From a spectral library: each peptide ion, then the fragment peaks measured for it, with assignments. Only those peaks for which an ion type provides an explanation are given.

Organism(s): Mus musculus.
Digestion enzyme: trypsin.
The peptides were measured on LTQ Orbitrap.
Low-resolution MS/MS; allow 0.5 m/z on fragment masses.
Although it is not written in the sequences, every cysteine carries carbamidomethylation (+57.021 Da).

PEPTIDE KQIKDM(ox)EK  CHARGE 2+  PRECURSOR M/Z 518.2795
240.07 216 b2-NH3
258.14 383 y2-H2O
276.17 525 y2
423.11 704 y3
424.20 115 y3 13C
445.17 999 b7 2+ or y7-H2O 2+
454.28 827 y7 2+
481.38 215 b4-NH3
498.19 227 b4
509.41 896 prec-H2O 2+
538.29 261 y4
666.23 282 y5
779.37 623 y6
780.49 188 y6 13C
907.43 481 y7
908.57 164 y7 13C
Match confidence: high

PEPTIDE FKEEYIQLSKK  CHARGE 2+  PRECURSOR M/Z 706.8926
276.23 130 b2
362.26 70 y3
387.30 64 b3-H2O
405.36 131 b3
406.43 19 b3 13C
475.45 83 y4
516.22 56 b4-H2O
534.27 73 b4
535.43 23 b4 13C
586.42 63 y5-NH3
603.33 132 y5
633.71 278 y10 2+ or b10 2+
679.29 87 b5-H2O
697.92 678 prec-H2O 2+
716.57 108 y6
717.59 32 y6 13C
792.36 36 b6-H2O
810.41 161 b6
811.39 66 b6 13C
879.62 266 y7
880.47 115 y7 13C
938.44 96 b7
939.59 36 b7 13C
990.56 53 y8-H2O
1008.68 341 y8
1009.60 134 y8 13C
1033.57 23 b8-H2O
1051.54 206 b8
1052.48 77 b8 13C
1137.57 999 y9
1266.54 250 b10
1267.57 161 b10 13C
Match confidence: high